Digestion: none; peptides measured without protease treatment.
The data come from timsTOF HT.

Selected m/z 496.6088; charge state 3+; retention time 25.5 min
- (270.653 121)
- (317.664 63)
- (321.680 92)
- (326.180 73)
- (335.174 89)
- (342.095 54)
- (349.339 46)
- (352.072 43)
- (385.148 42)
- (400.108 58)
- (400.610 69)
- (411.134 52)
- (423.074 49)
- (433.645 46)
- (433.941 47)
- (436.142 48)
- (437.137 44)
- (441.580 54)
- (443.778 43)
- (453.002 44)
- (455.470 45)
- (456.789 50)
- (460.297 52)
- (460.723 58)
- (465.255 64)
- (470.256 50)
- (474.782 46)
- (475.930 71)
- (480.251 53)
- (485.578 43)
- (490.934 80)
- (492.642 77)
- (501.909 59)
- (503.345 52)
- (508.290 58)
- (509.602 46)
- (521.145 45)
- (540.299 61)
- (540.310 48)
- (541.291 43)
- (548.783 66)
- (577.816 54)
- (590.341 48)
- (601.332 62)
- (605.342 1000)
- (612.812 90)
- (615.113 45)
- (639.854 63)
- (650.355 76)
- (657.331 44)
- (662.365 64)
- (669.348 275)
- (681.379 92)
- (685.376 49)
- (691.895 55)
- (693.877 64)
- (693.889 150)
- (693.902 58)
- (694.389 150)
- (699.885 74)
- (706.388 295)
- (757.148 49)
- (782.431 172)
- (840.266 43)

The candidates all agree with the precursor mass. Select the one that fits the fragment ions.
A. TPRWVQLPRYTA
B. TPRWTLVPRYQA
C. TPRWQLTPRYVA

Chosen: C (TPRWQLTPRYVA). Matched ions (b and y): 3 for A, 4 for B and 10 for C.

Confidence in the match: very strong
Peak identities:
y4	508.29
y5	605.34
y6	706.39
y11²⁺	693.89
b4	541.29
b5	669.35
b5²⁺	335.17
b6	782.43
b10²⁺	650.36
b11²⁺	699.89
y8-H2O²⁺	465.26
y11-NH3²⁺	685.38
parent-NH3³⁺	490.93
y11²⁺ 13C	694.39